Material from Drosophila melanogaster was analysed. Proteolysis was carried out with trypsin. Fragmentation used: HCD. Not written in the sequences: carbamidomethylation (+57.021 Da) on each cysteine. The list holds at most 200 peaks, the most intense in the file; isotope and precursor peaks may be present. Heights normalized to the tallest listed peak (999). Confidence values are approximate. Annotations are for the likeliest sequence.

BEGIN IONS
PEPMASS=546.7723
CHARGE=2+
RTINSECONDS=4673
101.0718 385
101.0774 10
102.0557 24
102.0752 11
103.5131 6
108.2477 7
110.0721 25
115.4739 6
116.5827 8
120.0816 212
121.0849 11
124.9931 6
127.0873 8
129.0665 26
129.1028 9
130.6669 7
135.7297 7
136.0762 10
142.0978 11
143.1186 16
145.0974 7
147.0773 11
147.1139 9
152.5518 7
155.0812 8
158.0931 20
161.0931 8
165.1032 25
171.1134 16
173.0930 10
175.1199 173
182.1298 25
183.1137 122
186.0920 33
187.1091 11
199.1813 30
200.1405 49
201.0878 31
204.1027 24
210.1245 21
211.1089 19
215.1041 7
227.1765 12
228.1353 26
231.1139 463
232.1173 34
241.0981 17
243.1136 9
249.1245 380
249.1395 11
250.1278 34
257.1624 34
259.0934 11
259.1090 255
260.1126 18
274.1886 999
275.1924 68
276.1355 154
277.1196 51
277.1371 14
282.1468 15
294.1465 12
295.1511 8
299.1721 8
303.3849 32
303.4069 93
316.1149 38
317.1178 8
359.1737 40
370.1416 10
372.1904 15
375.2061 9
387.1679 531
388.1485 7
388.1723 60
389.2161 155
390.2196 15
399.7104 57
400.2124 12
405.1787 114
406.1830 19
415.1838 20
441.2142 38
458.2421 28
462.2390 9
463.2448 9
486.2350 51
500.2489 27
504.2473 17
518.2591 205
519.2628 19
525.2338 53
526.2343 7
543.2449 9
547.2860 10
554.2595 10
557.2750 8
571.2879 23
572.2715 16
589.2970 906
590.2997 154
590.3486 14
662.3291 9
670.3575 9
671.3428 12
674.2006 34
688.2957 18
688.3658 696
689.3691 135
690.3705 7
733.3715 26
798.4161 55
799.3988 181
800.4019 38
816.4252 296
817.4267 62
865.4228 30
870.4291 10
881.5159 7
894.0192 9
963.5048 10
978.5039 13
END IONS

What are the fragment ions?
175.1199	y1
274.1886	y2
389.2161	y3
518.2591	y4
589.2970	y5
688.3658	y6
816.4252	y7
277.1196	b2
405.1787	b3
504.2473	b4
158.0931	y1-17
257.1624	y2-17
372.1904	y3-17
500.2489	y4-18
571.2879	y5-18
572.2715	y5-17
670.3575	y6-18
671.3428	y6-17
798.4161	y7-18
799.3988	y7-17
399.7104	y7-18(2+)
259.1090	b2-18
387.1679	b3-18
388.1485	b3-17
486.2350	b4-18
557.2750	b5-18
102.0557	a1
249.1245	a2
143.1186	int(VA-28)
171.1134	int(VA)
173.0930	int(AE-28)
187.1091	int(DV-28)
200.1405	int(QV-28)
201.0878	int(AE)
215.1041	int(DV)
228.1353	int(QV)
276.1355	int(FQ)
299.1721	int(QVA)
316.1149	int(AED)
375.2061	int(FQV)
415.1838	int(VAED)
101.0718	Q immonium
120.0816	F immonium
102.0752	Q immonium M+1
121.0849	F immonium M+1
250.1278	a2 M+1
260.1126	b2-18 M+1
275.1924	y2 M+1
277.1371	int(FQ) M+1
317.1178	int(AED) M+1
388.1723	b3-18 M+1
390.2196	y3 M+1
400.2124	y7-18(2+) M+1
406.1830	b3 M+1
519.2628	y4 M+1
590.2997	y5 M+1
689.3691	y6 M+1
690.3705	y6 M+2
800.4019	y7-17 M+1
817.4267	y7 M+1

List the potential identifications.
1) EFQVAEDVR	almost certain, 99%

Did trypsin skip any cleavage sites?
Count: 0.

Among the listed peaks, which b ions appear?
b2, b3 and b4.

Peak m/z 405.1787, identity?
The peak at m/z 405.1787 is b3: the first 3 residues (EFQ), charge 1+.